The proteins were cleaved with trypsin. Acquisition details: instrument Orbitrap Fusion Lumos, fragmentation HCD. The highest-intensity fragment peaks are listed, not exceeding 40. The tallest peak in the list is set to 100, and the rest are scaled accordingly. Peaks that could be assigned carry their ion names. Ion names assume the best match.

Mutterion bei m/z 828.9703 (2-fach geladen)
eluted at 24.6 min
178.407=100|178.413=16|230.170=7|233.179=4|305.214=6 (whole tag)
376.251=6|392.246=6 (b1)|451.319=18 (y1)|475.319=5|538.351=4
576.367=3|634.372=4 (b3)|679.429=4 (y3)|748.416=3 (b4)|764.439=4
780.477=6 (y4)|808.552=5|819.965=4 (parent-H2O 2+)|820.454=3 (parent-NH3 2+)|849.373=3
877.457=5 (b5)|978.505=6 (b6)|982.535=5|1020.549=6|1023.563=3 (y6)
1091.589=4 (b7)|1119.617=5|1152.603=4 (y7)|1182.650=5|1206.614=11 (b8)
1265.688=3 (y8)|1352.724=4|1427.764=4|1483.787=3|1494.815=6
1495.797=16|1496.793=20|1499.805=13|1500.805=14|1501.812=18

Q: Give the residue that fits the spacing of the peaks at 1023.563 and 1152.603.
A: The residue mass of glutamate (E) is 129.043, which matches the gap of 129.040.

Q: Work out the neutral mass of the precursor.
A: 1655.926 Da, which is the difference m/z − 1.00728 multiplied by 2.

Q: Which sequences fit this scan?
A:
1) (tmtpro)-SLENETLN(deam)K(tmtpro) (0.99)

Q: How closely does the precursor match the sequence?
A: The m/z should be 828.9686 in theory, so the error is +2.0 ppm.

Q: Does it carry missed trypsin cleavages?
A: None were missed.

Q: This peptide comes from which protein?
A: Eukaryotic translation initiation factor 4B (EIF4B, P23588), residues 445 to 453.